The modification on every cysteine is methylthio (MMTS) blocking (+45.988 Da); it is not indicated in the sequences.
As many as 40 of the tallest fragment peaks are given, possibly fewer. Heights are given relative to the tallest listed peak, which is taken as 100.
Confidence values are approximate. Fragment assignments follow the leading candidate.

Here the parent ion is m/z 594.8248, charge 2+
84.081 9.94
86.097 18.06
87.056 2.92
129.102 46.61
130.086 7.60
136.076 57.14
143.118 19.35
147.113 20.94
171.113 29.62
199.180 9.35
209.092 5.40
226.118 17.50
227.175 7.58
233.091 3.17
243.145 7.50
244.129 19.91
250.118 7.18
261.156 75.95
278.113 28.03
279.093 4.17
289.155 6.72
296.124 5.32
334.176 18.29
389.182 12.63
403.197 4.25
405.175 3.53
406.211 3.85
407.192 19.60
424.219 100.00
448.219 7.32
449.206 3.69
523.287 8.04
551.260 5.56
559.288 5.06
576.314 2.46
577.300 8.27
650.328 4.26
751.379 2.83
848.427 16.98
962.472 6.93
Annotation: imm(L/I) 86.097; imm(N) 87.056; a2 199.180; b2 227.175; y5 551.260; y6 650.328; y7 751.379; y8 848.427; y9 962.472
Match: LLNPTVASSMR
Estimated confidence: 90%
Other candidates: none close
Chemical formula: C50H89N15O16S | Error: +1.5 ppm | Bond coverage: 5 of 10 | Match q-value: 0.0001 | Order not shown by the fragments: A7-R11

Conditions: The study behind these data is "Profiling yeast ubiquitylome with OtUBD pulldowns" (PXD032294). The specimen is from Saccharomyces cerevisiae. Digestion: trypsin. The measurements were made on Q Exactive.